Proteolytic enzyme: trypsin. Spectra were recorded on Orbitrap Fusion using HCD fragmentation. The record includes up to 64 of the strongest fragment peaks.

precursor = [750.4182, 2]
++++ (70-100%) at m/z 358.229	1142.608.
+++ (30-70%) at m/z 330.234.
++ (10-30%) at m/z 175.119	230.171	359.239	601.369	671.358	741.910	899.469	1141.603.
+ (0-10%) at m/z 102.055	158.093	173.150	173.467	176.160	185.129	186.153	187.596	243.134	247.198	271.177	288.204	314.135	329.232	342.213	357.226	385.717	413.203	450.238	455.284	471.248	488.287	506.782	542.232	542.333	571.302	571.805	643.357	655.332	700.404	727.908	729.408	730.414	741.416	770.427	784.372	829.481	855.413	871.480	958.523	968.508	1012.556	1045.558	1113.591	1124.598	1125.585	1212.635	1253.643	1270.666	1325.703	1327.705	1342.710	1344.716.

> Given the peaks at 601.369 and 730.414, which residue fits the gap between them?
The peaks are 129.045 apart, matching glutamate (E) with residue mass 129.043.

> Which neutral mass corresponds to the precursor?
From (m/z − 1.00728) × 2 we get 1498.822 Da.

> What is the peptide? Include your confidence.
[TMT6plex]-QPSEVELEALR
Reliability: 99%

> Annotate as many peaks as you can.
102.055 = imm. E; 158.093 = y1-NH3; 175.119 = y1; 185.129 = internal-AL; 230.171 = cleaved tag; 243.134 = internal-EL; 271.177 = y2-NH3; 288.204 = y2; 314.135 = internal-PSE; 330.234 = a1; 342.213 = y3-NH3; 358.229 = b1; 359.239 = y3; 413.203 = internal-PSEV; 455.284 = b2; 471.248 = internal-EVEL; 488.287 = y4; 571.805 = y10++; 601.369 = y5; 655.332 = internal-PSEVEL; 671.358 = b4; 730.414 = y6; 741.416 = precursor-H2O++; 741.910 = precursor-NH3++; 770.427 = b5; 829.481 = y7; 871.480 = a6; 899.469 = b6; 958.523 = y8; 1012.556 = b7; 1045.558 = y9; 1124.598 = y10-H2O; 1125.585 = y10-NH3; 1141.603 = b8; 1142.608 = y10; 1212.635 = b9

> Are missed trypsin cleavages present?
It has none.

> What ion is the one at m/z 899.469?
The peak at m/z 899.469 is b6: the first 6 residues (QPSEVE), charge 1+.